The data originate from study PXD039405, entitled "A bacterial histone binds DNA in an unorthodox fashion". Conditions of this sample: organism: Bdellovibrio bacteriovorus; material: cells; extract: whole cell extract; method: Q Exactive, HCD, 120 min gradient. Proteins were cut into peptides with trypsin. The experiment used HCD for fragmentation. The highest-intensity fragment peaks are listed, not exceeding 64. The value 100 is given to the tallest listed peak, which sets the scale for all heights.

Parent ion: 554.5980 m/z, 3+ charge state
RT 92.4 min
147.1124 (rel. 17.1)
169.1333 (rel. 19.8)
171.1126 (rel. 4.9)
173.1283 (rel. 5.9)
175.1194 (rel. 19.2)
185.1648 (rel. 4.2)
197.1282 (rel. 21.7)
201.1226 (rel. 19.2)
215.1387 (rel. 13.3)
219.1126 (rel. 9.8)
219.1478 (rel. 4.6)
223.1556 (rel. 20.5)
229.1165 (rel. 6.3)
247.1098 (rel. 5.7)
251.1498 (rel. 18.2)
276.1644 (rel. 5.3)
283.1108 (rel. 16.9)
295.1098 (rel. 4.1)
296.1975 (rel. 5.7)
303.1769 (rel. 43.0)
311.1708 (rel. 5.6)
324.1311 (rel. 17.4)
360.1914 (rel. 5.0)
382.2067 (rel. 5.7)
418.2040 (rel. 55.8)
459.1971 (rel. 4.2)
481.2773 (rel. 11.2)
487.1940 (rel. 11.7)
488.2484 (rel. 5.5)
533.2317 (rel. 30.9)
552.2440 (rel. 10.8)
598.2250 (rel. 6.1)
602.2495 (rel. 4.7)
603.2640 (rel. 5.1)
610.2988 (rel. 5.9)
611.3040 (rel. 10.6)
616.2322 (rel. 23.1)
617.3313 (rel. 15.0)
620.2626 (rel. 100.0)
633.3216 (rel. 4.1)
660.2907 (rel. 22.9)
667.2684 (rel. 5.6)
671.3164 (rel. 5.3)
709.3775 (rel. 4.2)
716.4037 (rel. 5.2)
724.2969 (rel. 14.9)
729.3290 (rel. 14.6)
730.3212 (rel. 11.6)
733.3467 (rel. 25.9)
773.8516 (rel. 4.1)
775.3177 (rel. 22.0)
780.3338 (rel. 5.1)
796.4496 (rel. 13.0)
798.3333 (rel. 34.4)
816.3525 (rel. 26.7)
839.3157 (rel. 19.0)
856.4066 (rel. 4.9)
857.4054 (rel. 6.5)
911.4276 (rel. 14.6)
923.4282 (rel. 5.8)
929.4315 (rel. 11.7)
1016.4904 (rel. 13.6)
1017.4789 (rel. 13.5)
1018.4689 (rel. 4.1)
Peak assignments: internal-IS-CO at 173.1283; y1 at 175.1194; internal-IS at 201.1226; y3 at 303.1769; b3 at 324.1311; y4 at 418.2040; a4 at 459.1971; b4 at 487.1940; y5 at 533.2317; b5-H2O at 598.2250; y6-H2O at 602.2495; b5 at 616.2322; y6 at 620.2626; y7 at 733.3467; b7-H2O at 798.3333; b7 at 816.3525; b8-H2O at 911.4276; b8 at 929.4315
Assignment: EGHYEISLLSDDGAR
Confidence: 0.99
Next best: -
PTMs: none; Calculated mass: 1660.7693 Da; Precursor error: +1.7 ppm; Intensity explained: 50%; Bonds covered: 10 of 14; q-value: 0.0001; From protein: PA14 domain-containing protein (B9G79_03450, A0A1Z3N5E0); Protein positions: 163-177; Species: Bdellovibrio bacteriovorus; Neutral mass: 1660.772 Da; Stretches of unproven order: E1-H3, I6-S7, G13-A14